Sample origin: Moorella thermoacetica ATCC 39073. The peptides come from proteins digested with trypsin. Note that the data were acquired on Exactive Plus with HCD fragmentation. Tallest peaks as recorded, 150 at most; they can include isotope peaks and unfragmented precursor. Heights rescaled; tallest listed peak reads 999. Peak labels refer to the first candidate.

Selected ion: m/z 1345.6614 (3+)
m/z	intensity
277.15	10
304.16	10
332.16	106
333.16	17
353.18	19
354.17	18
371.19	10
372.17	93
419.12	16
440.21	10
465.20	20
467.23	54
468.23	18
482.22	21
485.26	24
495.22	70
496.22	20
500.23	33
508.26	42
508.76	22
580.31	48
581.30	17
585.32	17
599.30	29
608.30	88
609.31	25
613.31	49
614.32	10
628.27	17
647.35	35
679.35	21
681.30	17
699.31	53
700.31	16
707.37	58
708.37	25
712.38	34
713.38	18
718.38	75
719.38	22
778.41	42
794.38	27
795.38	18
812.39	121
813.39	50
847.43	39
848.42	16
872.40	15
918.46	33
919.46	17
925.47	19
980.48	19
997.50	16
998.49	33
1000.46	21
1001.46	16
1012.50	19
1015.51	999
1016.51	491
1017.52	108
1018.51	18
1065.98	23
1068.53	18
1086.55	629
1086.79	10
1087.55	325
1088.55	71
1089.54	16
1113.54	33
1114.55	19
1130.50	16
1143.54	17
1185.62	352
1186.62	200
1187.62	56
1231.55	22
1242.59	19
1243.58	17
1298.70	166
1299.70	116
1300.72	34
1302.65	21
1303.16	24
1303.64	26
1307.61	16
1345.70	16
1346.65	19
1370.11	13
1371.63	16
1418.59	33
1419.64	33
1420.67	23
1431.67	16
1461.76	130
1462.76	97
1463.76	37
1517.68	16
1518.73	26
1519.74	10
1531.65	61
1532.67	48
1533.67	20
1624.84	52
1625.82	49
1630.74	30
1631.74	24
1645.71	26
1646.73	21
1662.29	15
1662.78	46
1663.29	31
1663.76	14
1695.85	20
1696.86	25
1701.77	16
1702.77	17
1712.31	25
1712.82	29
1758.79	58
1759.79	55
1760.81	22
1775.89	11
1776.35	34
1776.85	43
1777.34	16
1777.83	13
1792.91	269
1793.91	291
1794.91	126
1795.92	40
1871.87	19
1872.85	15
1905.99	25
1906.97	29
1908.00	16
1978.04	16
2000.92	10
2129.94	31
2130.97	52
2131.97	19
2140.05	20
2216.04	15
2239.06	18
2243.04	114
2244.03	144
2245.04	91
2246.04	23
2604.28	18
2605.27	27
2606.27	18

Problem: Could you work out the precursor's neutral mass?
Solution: It is 4033.962 Da, since (m/z − 1.00728) × 3 gives that value.

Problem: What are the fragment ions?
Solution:
YL internal: 277.15
PAY internal: 332.16
PAY internal isotope: 333.16
b3-H2O: 354.17
ELGA internal: 371.19
b3: 372.17
C[Carbamidomethyl]EE internal: 419.12
YYL internal: 440.21
PHTE internal: 465.20
b4: 485.26
PAYY internal: 495.22
PAYY internal isotope: 496.22
y10++: 508.26
y10++ isotope: 508.76
a6: 585.32
PAYYL internal: 608.30
PAYYL internal isotope: 609.31
b6: 613.31
b6 isotope: 614.32
PHTEY internal: 628.27
y6: 647.35
PHTEYA internal: 699.31
PHTEYA internal isotope: 700.31
PAYYLV internal: 707.37
PAYYLV internal isotope: 708.37
b7: 712.38
b7 isotope: 713.38
y7: 718.38
y7 isotope: 719.38
y8: 847.43
y16++: 848.42
b8: 872.40
y9: 918.46
y9 isotope: 919.46
y10-H2O: 997.50
y10-NH3: 998.49
y10: 1015.51
y10 isotope: 1016.51
y10 2nd isotope: 1017.52
y11-H2O: 1068.53
y11: 1086.55
y11 isotope: 1087.55
y11 2nd isotope: 1088.55
b10: 1130.50
y12: 1185.62
y12 isotope: 1186.62
y12 2nd isotope: 1187.62
b11: 1231.55
y13: 1298.70
y13 isotope: 1299.70
y24++: 1302.65
y24++ isotope: 1303.16
b13: 1431.67
y14: 1461.76
y14 isotope: 1462.76
y14 2nd isotope: 1463.76
y15: 1624.84
y30++: 1662.29
y30++ isotope: 1662.78
y30++ 2nd isotope: 1663.29
y16: 1695.85
y16 isotope: 1696.86
y17-NH3: 1775.89
y17: 1792.91
y17 isotope: 1793.91
y17 2nd isotope: 1794.91
y17 3rd isotope: 1795.92
y18: 1905.99
b19: 2129.94
b20: 2243.04
b20 isotope: 2244.03
b20 2nd isotope: 2245.04
b20 3rd isotope: 2246.04
y24: 2604.28
y24 isotope: 2605.27
y24 2nd isotope: 2606.27

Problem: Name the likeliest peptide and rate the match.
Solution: LEELGAVC[Carbamidomethyl]EETSLPHTEYALPAYYLVAPAEASSNLAR
Match confidence: almost certain
Alternatives: none

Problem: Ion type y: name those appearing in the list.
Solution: y6, y7, y8, y9, y10, y11, y12, y13, y14, y15, y16, y17, y18, y24 and y30.

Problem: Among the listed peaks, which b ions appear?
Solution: b3, b4, b6, b7, b8, b10, b11, b13, b19 and b20.